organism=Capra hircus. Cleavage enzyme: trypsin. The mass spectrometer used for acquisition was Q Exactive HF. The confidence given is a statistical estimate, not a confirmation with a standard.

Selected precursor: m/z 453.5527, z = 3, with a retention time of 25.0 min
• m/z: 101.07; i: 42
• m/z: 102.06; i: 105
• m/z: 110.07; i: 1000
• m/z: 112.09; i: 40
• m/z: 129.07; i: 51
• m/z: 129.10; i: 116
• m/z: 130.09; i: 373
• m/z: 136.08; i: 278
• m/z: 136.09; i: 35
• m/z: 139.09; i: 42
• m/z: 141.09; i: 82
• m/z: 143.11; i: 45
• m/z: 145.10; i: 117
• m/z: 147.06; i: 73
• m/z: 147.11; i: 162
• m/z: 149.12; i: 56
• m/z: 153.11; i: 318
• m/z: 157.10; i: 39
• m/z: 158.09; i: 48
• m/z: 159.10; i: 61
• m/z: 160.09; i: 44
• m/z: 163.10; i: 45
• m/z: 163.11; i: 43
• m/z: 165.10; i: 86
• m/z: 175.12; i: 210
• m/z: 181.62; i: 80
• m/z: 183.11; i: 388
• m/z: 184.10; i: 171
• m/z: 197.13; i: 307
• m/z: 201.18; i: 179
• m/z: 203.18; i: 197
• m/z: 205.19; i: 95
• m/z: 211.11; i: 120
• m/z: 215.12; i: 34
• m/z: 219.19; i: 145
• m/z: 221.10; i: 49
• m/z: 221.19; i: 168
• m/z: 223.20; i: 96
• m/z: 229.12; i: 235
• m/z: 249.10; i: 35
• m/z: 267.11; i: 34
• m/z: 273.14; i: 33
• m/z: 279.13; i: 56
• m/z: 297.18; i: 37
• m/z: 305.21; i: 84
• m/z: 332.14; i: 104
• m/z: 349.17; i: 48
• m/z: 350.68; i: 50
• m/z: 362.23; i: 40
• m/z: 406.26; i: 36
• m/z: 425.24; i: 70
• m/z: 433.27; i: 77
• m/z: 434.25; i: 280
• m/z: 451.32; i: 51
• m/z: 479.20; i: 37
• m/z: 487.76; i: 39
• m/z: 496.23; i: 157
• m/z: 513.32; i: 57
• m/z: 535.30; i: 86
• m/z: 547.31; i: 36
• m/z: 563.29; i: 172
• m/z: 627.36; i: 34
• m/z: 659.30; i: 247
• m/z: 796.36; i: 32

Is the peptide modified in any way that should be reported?
Yes, specifically an iTRAQ 8-plex tag on the N-terminus and propionamide on C6.

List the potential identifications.
(itraq8)-EEHYFC(pam)R (90%)

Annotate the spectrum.
102.06 [imm(E)], 110.07 [imm(H)], 112.09 [imm(R-NH3)], 136.08 [imm(Y)], 158.09 [y1-NH3], 175.12 [y1], 305.21 [whole tag], 332.14 [y2-NH3], 349.17 [y2], 350.68 [b3++], 406.26 [a1], 434.25 [b1], 479.20 [y3-NH3], 496.23 [y3], 535.30 [a2], 563.29 [b2], 659.30 [y4], 796.36 [y5]

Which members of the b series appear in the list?
b1, b2 and b3.